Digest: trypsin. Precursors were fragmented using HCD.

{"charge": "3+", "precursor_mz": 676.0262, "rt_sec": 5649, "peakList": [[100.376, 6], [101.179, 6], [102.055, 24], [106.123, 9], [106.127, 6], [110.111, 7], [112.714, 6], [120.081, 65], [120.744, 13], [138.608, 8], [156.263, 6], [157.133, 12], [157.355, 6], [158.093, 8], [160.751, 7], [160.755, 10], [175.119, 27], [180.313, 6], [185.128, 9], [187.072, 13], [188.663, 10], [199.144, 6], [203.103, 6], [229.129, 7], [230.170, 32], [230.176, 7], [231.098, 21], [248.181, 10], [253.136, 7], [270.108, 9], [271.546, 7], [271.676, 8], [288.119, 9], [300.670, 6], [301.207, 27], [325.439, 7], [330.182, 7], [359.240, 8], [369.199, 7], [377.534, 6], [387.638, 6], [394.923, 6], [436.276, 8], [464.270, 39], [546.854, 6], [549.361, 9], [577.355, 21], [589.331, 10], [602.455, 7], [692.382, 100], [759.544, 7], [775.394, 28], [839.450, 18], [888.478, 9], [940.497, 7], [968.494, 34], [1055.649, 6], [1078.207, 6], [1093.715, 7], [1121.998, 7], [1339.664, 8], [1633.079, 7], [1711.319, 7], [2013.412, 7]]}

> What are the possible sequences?
[TMT6plex]-AYIDFEVALGETELAR [firm, 99%]

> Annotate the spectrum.
102.06 is imm(E) | 120.08 is imm(F) | 157.13 is int AL-CO | 158.09 is y1-NH3 | 175.12 is y1 | 185.13 is int AL | 187.07 is int GE | 203.10 is int ET-CO | 229.13 is y2-NH3 | 230.17 is cleaved tag | 231.10 is int ET | 270.11 is int GET-H2O | 288.12 is int GET | 301.21 is b1 | 359.24 is y3 | 436.28 is a2 | 464.27 is b2 | 549.36 is a3 | 577.36 is b3 | 589.33 is y5 | 692.38 is b4 | 775.39 is y7 | 839.45 is b5 | 888.48 is y8 | 940.50 is a6 | 968.49 is b6

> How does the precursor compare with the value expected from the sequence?
Error -2.7 ppm vs. calculated m/z 676.0280.

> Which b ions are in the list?
b1, b2, b3, b4, b5 and b6.